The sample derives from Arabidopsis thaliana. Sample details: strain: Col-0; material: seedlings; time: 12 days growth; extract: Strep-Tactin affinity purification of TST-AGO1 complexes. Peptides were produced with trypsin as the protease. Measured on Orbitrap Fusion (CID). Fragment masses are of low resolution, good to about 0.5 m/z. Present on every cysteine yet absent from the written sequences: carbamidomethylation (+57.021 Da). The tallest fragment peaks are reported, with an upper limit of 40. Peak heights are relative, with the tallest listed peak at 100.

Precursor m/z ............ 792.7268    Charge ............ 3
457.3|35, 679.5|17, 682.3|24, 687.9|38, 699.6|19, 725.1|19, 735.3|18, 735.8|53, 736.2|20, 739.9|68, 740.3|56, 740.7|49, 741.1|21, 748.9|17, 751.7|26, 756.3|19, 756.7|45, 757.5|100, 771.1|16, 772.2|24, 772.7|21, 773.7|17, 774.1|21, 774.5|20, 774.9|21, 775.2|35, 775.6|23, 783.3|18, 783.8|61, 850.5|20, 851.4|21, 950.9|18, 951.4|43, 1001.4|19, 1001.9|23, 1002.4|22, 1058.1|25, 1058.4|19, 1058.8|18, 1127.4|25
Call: NM(ox)LTAQGREDQNQNTAISIQK, 90%
Formula: C95H162N32O37S; Mass error: +3.6 ppm; Matched intensity: 14%
Annotation:
457.3|35 = unassigned, 679.5|17 = unassigned, 682.3|24 = unassigned, 687.9|38 = b12++, 699.6|19 = unassigned, 725.1|19 = unassigned, 735.3|18 = unassigned, 735.8|53 = unassigned, 736.2|20 = unassigned, 739.9|68 = unassigned, 740.3|56 = unassigned, 740.7|49 = unassigned, 741.1|21 = unassigned, 748.9|17 = unassigned, 751.7|26 = unassigned, 756.3|19 = unassigned, 756.7|45 = unassigned, 757.5|100 = unassigned, 771.1|16 = unassigned, 772.2|24 = unassigned, 772.7|21 = unassigned, 773.7|17 = unassigned, 774.1|21 = unassigned, 774.5|20 = unassigned, 774.9|21 = unassigned, 775.2|35 = unassigned, 775.6|23 = unassigned, 783.3|18 = unassigned, 783.8|61 = unassigned, 850.5|20 = b15-H2O++, 851.4|21 = y15++, 950.9|18 = y17++, 951.4|43 = unassigned, 1001.4|19 = unassigned, 1001.9|23 = y18++, 1002.4|22 = y9+, 1058.1|25 = y19++, 1058.4|19 = unassigned, 1058.8|18 = unassigned, 1127.4|25 = unassigned